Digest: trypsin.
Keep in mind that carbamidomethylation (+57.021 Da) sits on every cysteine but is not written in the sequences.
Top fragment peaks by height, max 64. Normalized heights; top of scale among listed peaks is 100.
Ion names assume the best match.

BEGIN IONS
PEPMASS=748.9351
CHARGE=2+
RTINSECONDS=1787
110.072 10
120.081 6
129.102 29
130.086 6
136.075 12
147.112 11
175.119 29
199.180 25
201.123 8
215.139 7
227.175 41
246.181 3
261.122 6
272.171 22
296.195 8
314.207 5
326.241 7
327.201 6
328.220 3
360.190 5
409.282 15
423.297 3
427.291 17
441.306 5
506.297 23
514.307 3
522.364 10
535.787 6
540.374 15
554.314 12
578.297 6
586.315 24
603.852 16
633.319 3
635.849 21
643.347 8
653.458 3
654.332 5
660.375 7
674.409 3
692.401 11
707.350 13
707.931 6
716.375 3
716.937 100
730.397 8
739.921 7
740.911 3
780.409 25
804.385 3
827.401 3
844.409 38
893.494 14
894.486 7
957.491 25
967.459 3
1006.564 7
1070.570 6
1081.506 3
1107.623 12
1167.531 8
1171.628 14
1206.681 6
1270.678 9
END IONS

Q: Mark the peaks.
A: y1 +R = 175.119, y5 = 707.350, y6 +H = 844.409, y7 +L = 957.491, y8 +L = 1070.570, y8^2+ = 535.787, y9 +T = 1171.628, y9^2+ = 586.315, y10 +V = 1270.678, y10^2+ = 635.849, b2 +IL = 227.175, b3 +V = 326.241, b4 +T = 427.291, b5 +L = 540.374, b6 +L = 653.458, y4-CH4SO = 514.307, y5-CH4SO = 643.347, y6-CH4SO = 780.409, y7-CH4SO = 893.494, y9-CH4SO = 1107.623, y9-CH4SO^2+ = 554.314, y10-CH4SO^2+ = 603.852, b4-H2O = 409.282, b5-H2O = 522.364, a2 = 199.180, p-CH4SO^2+ = 716.937, p-H2O^2+ = 739.921, int. VT = 201.123, int. TL = 215.139, int. LVT-H2O = 296.195, int. LVT = 314.207, int. TLL = 328.220, H immonium = 110.072

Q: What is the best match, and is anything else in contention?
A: ILVTLLHEM[Oxidation]QKR
Probability correct: 0.99

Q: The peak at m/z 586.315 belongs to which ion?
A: The peak at m/z 586.315 is y9^2+: the last 9 residues (TLLHEMQKR), charge 2+.

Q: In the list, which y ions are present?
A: y1, y5, y6, y7, y8, y9 and y10.